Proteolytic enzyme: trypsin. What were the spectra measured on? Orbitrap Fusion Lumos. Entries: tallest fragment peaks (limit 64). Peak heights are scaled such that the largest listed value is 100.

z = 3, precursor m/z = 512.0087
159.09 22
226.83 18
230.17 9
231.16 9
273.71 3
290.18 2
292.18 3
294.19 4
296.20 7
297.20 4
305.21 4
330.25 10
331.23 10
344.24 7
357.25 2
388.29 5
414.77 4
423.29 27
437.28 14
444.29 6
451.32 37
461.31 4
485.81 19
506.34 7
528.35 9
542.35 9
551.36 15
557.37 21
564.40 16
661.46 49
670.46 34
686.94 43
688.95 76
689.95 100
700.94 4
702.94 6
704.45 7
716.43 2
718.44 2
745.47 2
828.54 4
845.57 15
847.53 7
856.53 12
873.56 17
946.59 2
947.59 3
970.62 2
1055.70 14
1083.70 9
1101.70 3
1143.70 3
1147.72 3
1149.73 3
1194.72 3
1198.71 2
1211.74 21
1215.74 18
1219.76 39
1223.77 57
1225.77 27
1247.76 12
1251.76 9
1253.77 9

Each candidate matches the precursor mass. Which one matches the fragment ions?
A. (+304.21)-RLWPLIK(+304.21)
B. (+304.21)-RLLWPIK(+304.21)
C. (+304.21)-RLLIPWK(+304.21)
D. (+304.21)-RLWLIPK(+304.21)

Candidate B.

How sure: 99%
Fragment ions:
451.32	y1
564.40	y2
661.46	y3
331.23	y3++
847.53	y4
461.31	b1
231.16	b1++
344.24	b3++
873.56	b4
437.28	b4++
970.62	b5
485.81	b5++
1083.70	b6
542.35	b6++
557.37	b2-NH3
670.46	b3-NH3
856.53	b4-NH3
845.57	a4
1055.70	a6
506.34	parent-NH3+++
159.09	imm(W)
305.21	intact tag